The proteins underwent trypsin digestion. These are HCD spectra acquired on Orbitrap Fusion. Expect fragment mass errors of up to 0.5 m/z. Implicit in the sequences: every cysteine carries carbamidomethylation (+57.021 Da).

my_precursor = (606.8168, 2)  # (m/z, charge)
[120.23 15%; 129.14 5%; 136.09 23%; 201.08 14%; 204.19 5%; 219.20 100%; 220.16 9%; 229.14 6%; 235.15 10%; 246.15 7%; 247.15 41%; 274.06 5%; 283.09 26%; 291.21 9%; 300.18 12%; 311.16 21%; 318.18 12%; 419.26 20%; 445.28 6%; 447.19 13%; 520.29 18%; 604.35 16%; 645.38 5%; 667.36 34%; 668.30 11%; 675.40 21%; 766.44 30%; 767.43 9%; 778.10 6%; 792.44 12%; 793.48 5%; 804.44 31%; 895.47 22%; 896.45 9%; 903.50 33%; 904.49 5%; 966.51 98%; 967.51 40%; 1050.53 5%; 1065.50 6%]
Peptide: FVAEVFTGASGK
P(correct): 0.99
PTMs: none
Chemical formula: C56H85N13O17
Precursor mass error: +0.3 ppm
Backbone bonds with an ion: 9 of 11
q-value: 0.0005
Observed mass: 1211.619 Da
Fragment annotation:
[120.23 15% unassigned; 129.14 5% y1-H2O; 136.09 23% unassigned; 201.08 14% unassigned; 204.19 5% y2; 219.20 100% a2; 220.16 9% unassigned; 229.14 6% b2-H2O; 235.15 10% unassigned; 246.15 7% unassigned; 247.15 41% b2; 274.06 5% y3-NH3; 283.09 26% unassigned; 291.21 9% y3; 300.18 12% b3-H2O; 311.16 21% unassigned; 318.18 12% b3; 419.26 20% y5; 445.28 6% unassigned; 447.19 13% b4; 520.29 18% y6; 604.35 16% unassigned; 645.38 5% unassigned; 667.36 34% y7; 668.30 11% y7 isotope; 675.40 21% b6-H2O; 766.44 30% y8; 767.43 9% y8 isotope; 778.10 6% unassigned; 792.44 12% unassigned; 793.48 5% unassigned; 804.44 31% unassigned; 895.47 22% y9; 896.45 9% y9 isotope; 903.50 33% unassigned; 904.49 5% unassigned; 966.51 98% y10; 967.51 40% y10 isotope; 1050.53 5% unassigned; 1065.50 6% y11]